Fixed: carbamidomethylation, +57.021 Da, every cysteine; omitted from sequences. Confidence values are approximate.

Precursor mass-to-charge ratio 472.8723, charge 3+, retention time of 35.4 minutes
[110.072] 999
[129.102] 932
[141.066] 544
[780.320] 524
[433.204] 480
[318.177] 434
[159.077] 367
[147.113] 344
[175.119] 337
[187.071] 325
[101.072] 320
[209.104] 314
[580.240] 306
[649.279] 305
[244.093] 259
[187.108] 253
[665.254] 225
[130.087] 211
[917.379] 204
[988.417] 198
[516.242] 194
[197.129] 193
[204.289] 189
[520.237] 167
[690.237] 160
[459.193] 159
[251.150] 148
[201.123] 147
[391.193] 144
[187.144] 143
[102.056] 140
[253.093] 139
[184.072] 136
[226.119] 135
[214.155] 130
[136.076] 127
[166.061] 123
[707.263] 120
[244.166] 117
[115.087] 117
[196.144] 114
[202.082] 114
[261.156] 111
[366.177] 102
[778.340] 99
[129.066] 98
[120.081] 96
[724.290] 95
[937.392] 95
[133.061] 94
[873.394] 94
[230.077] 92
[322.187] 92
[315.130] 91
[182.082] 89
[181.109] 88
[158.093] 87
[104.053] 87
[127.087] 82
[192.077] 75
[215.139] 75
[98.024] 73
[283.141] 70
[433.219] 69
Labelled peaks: 147.113 is y1, 261.156 is y2, 318.177 is y3, 433.204 is y4, 580.240 is y5, 937.392 is y8, 230.077 is b2, 724.290 is b6, 129.102 is y1-18, 130.087 is y1-17, 516.242 is y5-64, 873.394 is y8-64, 707.263 is b6-17, 202.082 is a2, 366.177 is int. DLH, 102.056 is Imm-E, 104.053 is Imm-M, 110.072 is Imm-H
Possible peptides: {"NDLHDELM(ox)DGNK": "99%"}
Modified residues: oxidation on M8
Formula: C56H89N17O24S
Monoisotopic mass: 1415.5987 Da
Precursor mass error: -2.6 ppm
Intensity explained: 38%
Observed mass: 1415.595 Da

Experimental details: For digestion, trypsin was used. Instrument = Q Exactive.